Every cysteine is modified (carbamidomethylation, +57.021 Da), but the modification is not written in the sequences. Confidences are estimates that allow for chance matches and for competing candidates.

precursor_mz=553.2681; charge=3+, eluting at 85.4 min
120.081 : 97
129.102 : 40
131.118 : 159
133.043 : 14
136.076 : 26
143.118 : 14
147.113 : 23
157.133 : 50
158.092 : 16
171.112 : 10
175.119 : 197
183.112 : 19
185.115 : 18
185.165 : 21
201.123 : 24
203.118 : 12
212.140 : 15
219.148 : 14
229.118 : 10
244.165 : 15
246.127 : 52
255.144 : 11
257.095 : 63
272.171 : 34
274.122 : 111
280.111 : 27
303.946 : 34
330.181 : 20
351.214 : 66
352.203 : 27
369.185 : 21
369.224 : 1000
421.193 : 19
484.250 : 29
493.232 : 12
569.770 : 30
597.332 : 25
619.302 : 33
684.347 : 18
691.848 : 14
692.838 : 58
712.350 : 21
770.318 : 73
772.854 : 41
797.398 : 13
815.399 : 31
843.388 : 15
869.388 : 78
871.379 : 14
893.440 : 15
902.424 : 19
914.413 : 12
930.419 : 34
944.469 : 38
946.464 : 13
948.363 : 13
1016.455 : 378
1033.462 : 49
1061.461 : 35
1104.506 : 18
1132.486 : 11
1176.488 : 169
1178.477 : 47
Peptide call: no peptide assigned
Neutral mass: 1656.782 Da

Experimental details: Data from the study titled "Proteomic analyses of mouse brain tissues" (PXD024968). The sample was obtained from Mus musculus. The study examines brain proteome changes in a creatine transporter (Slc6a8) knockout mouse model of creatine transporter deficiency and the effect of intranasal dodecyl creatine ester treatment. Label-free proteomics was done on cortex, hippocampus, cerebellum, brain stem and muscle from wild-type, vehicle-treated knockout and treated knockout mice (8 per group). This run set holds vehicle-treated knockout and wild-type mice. Proteins were subjected to digestion with trypsin. Setup: Q Exactive HF, HCD.